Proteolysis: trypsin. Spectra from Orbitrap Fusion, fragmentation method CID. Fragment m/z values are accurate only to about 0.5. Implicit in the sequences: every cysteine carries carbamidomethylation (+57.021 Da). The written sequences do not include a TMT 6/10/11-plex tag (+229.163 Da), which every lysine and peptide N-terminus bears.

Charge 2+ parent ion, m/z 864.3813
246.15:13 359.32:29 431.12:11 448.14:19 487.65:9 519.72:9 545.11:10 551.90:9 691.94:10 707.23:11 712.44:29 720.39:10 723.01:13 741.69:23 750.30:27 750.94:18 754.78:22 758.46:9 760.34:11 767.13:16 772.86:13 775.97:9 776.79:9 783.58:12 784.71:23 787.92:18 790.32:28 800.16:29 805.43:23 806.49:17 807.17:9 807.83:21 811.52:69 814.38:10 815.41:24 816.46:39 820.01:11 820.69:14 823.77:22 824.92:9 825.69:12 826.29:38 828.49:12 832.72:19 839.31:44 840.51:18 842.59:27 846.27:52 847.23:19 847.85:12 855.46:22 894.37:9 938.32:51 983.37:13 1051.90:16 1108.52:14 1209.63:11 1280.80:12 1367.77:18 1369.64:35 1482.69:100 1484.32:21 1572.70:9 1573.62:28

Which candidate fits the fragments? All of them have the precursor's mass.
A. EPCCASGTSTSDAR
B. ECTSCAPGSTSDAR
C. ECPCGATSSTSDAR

The answer is B.

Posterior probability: 99%
Ions assigned: 246.15 -> y2, 359.32 -> b1, 448.14 -> y4, 790.32 -> y8, 855.46 -> precursor-H2O 2+, 938.32 -> b6, 1108.52 -> y11, 1209.63 -> y12, 1367.77 -> b11, 1369.64 -> y13, 1482.69 -> b12